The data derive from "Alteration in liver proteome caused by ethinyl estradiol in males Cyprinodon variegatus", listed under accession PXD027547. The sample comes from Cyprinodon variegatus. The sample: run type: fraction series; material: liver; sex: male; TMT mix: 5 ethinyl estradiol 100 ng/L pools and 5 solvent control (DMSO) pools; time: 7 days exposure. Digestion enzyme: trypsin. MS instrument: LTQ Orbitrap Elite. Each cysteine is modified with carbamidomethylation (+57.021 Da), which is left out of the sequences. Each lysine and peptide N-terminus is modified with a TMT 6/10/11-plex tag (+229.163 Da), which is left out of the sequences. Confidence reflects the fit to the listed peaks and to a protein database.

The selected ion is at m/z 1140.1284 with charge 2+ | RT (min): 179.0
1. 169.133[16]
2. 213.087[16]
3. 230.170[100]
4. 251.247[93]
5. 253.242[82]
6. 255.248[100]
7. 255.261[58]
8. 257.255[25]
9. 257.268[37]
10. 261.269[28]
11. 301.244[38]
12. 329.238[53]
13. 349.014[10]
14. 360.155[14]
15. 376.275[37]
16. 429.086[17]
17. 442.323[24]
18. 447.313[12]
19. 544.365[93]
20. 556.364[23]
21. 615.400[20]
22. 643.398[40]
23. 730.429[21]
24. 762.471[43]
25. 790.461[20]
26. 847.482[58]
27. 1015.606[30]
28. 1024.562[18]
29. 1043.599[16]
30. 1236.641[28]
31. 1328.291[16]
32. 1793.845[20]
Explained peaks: 376.275 y1 +K, 447.313 y2 +A, 544.365 y3 +P, 730.429 y5 +GE, 1024.562 y7 +FF, 1236.641 y9 +PD, 329.238 b1 +V, 442.323 b2 +L, 556.364 b3 +N, 643.398 b4 +S, 790.461 b5 +F, 847.482 b6 +G, 1043.599 b8 +PV, 301.244 a1, 615.400 a4, 762.471 a5, 1015.606 a8, 360.155 internal PDF, 230.170 cleaved tag
Plausible peptides:
* VLNSFGPVPDFFGEPAK (0.99)
PTMs: only the fixed ones | Calculated mass: 2278.2403 Da | Mass error: +0.8 ppm | Bond coverage: 12 of 16 | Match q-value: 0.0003 | Protein: Crystallin, lambda 1 (A0A3Q2D7C1) | Taxon: Cyprinodon variegatus | Neutral mass: 2278.242 Da | Residues the ladder does not order: P7-V8, P9-D10, G13-E14